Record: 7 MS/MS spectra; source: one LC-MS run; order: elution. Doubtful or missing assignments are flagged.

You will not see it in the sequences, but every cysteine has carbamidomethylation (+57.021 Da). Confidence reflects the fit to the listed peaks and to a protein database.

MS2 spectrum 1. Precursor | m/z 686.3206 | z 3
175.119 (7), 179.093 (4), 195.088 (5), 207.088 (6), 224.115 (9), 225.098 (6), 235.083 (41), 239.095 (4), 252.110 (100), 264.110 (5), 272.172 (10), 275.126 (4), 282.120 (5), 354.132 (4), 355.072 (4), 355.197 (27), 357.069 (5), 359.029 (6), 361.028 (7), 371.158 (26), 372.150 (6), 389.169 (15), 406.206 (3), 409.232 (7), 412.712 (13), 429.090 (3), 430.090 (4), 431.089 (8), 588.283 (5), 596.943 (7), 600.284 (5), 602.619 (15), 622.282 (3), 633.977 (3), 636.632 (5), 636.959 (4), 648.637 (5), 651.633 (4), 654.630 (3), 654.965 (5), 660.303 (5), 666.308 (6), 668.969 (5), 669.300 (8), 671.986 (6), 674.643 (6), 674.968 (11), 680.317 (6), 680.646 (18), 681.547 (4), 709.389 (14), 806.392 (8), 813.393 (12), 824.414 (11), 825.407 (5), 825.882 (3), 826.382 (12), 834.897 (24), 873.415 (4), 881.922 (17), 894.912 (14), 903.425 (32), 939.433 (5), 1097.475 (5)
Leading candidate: NHHGSAQEQSR[Deamidated]DGSRHPR
Match confidence: fair, 70%
Alternatives: NHHGSAQEQ[Deamidated]SRDGSRHPR, speculative, 10%; NHHGSAQ[Deamidated]EQSRDGSRHPR, speculative, 10%
Protein match: Filaggrin (FLG, P20930)
Peak assignments for the leading candidate: y1 at 175.119 | y2 at 272.172 | y3 at 409.232 | y6 at 709.389 | y6++ at 355.197 | y7 at 824.414 | y7++ at 412.712 | y14++ at 806.392 | y15++ at 834.897 | y16++ at 903.425 | y16+++ at 602.619 | b2 at 252.110 | b3 at 389.169 | b3++ at 195.088 | y15-H2O++ at 825.882 | y15-NH3++ at 826.382 | y16-NH3++ at 894.912 | b2-NH3 at 235.083 | b3-H2O at 371.158 | a2 at 224.115 | p-H2O+++ at 680.317 | p-NH3+++ at 680.646 | internal-HGS-H2O at 264.110 | internal-HH at 275.126 | internal-HGS at 282.120

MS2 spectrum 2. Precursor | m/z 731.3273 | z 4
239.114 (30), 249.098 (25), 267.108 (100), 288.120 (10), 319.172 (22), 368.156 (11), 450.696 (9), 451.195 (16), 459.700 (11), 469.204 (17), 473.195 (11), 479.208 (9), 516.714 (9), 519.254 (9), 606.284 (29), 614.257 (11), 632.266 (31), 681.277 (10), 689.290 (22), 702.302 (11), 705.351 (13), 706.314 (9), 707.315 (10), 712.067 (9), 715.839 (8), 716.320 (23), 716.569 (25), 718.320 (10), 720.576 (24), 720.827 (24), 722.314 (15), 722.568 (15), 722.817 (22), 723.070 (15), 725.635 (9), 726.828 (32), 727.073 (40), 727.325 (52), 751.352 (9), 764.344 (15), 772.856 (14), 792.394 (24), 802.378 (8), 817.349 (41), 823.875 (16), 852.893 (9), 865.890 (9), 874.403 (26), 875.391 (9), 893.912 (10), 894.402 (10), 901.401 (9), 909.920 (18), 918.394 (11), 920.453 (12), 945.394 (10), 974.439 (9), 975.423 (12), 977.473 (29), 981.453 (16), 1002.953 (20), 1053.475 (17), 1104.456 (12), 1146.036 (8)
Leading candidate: HETTYGQTGEATGHGHSGHGQSTQR[Deamidated]GSR
Match confidence: good, 90%
Mods: citrullination on R25
Bonds covered: 15 of 27
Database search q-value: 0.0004
Protein match: Filaggrin-2 (FLG2, Q5D862)
Peak assignments: y3 at 319.172 | y7 at 792.394 | y8 at 920.453 | y9 at 977.473 | y16++ at 823.875 | y17++ at 874.403 | y18++ at 909.920 | y19++ at 974.439 | y20++ at 1002.953 | y21++ at 1053.475 | y23+++ at 764.344 | b2 at 267.108 | b3 at 368.156 | b4 at 469.204 | b5 at 632.266 | b6 at 689.290 | b7 at 817.349 | b8 at 918.394 | b8++ at 459.700 | b9 at 975.423 | b10 at 1104.456 | y14-NH3++ at 718.320 | y17-NH3++ at 865.890 | y18-NH3++ at 901.401 | b2-H2O at 249.098 | b4-H2O at 451.195 | b5-H2O at 614.257 | b8-H2O++ at 450.696 | b9-H2O++ at 479.208 | a2 at 239.114 | p-NH3++++ at 727.073 | internal-TGE at 288.120 | p-NH3++++ M+1 at 727.325

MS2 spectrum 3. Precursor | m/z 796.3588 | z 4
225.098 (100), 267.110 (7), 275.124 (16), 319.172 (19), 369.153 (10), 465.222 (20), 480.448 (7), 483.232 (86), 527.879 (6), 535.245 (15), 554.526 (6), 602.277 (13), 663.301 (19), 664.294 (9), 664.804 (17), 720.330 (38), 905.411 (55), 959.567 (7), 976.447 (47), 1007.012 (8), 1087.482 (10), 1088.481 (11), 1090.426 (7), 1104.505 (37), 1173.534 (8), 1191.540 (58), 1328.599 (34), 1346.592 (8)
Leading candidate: HSGSRHHEASSHADISRHSQAGQGQSEGSR at M+2
Match confidence: good, 85%
Alternatives: other, speculative, 15%
Mods: none
Bonds covered: 11 of 29
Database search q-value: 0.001
Protein match: Filaggrin (FLG, P20930)
Peak assignments: y3 at 319.172 | y5 at 535.245 | y6 at 663.301 | y7 at 720.330 | y9 at 905.411 | y10 at 976.447 | y11 at 1104.505 | y12 at 1191.540 | y13 at 1328.599 | y13++ at 664.804 | b2 at 225.098 | b4 at 369.153 | y11-NH3 at 1087.482 | internal-HE at 267.110 | internal-HH at 275.124 | y11-NH3 M+1 at 1088.481

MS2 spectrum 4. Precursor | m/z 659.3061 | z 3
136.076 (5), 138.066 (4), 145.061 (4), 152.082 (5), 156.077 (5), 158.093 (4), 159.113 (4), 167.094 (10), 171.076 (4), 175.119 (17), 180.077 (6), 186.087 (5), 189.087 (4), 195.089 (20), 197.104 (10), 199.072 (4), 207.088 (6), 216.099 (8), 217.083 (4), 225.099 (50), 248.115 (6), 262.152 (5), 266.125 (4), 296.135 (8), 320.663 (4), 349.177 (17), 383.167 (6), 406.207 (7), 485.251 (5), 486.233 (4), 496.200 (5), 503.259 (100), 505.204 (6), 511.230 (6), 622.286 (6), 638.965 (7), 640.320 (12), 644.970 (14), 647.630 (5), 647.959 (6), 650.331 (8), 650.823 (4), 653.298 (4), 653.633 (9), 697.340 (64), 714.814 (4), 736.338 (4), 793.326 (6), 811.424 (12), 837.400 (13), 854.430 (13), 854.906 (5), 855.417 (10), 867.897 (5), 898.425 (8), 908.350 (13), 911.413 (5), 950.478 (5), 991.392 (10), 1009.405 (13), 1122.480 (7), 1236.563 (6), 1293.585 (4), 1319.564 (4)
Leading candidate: unassigned

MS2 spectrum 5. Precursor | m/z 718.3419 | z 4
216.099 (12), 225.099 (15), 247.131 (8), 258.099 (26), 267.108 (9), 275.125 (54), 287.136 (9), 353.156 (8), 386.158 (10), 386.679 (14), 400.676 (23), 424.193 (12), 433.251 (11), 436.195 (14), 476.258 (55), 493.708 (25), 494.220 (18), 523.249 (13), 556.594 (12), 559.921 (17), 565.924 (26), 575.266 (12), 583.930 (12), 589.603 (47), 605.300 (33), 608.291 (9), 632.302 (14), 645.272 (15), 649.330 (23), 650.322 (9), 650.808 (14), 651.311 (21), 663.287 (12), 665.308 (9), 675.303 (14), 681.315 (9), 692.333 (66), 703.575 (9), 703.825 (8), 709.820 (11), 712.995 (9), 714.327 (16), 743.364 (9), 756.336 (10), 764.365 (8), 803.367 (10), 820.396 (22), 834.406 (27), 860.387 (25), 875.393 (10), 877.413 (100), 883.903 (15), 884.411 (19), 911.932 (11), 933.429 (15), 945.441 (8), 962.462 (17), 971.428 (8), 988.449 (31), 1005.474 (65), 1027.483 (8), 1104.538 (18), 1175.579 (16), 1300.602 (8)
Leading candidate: HHEASTHADISRHSQAVQGQ[Deamidated]SEGSRR at M+1
Match confidence: good, 85%
Alternatives: other, speculative, 15%
Mods: deamidation on Q20
Bonds covered: 11 of 25
Protein match: Filaggrin (FLG, P20930)
Peak assignments: y7 at 820.396 | y8 at 877.413 | y9 at 1005.474 | y10 at 1104.538 | y11 at 1175.579 | y14++ at 764.365 | b2 at 275.125 | b6 at 663.287 | b7++ at 400.676 | b8++ at 436.195 | b9++ at 493.708 | y7-NH3 at 803.367 | y8-NH3 at 860.387 | y9-NH3 at 988.449 | b3-H2O at 386.158 | b6-H2O at 645.272 | a2 at 247.131 | internal-SQA at 287.136 | internal-HSQ at 353.156 | internal-HSQA at 424.193

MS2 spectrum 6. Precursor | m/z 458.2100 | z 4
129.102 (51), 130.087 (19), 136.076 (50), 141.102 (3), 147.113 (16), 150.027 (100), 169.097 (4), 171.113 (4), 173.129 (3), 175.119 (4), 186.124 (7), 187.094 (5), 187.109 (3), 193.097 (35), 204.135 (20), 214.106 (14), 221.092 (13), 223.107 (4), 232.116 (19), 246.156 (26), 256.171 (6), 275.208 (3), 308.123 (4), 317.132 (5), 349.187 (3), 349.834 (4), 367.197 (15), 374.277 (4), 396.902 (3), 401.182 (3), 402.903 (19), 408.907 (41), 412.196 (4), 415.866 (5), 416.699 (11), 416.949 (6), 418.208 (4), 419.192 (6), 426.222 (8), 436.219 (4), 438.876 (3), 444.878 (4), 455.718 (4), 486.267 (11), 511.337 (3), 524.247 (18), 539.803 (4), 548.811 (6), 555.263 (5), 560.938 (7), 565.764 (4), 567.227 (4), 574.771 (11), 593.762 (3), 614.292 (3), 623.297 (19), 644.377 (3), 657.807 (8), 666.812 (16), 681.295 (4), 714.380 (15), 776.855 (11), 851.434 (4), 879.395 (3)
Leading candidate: unknown

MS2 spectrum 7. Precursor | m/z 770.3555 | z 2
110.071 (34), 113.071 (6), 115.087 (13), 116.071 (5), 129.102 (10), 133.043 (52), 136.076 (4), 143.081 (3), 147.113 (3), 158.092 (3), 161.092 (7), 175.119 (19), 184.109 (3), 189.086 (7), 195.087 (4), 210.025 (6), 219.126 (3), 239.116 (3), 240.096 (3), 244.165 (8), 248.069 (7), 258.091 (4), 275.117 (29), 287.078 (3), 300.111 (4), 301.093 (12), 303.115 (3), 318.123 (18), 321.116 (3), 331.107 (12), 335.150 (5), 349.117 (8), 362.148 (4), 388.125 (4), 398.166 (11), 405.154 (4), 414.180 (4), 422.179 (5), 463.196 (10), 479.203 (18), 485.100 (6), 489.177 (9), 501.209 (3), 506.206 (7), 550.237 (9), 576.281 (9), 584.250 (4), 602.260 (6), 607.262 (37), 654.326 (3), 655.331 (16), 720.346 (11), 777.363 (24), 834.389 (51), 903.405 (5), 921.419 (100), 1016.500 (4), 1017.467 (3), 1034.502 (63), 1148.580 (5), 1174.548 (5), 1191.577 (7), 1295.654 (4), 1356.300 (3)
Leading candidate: TSCRLSGGLGAGSCR at M+1
Match confidence: good, 90%
Mods: only the fixed ones
Bonds covered: 13 of 14
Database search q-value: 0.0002
Protein match: Keratin, type I cytoskeletal 17 (KRT17, Q04695)
Peak assignments: y1 at 175.119 | y2 at 335.150 | y3 at 422.179 | y4 at 479.203 | y5 at 550.237 | y6 at 607.262 | y7 at 720.346 | y8 at 777.363 | y9 at 834.389 | y10 at 921.419 | y11 at 1034.502 | b2 at 189.086 | b3 at 349.117 | y1-NH3 at 158.092 | y2-NH3 at 318.123 | y3-NH3 at 405.154 | y10-H2O at 903.405 | y11-H2O at 1016.500 | y11-NH3 at 1017.467 | b3-H2O at 331.107 | a2 at 161.092 | internal-SC at 248.069 | immonium C(cam) at 133.043

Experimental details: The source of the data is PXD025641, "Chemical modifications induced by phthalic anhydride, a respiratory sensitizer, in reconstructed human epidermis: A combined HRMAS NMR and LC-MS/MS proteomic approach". The sample was obtained from Homo sapiens. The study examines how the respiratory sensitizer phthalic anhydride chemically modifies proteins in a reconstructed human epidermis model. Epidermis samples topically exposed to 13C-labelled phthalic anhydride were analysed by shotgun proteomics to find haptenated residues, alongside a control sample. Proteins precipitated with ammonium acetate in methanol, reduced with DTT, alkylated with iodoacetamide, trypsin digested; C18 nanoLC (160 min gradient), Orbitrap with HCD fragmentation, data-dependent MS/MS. Sample conditions: material: reconstructed human epidermis; treatment: phthalic anhydride (13C). Proteins were digested with trypsin. Note that the instrument was Q Exactive HF.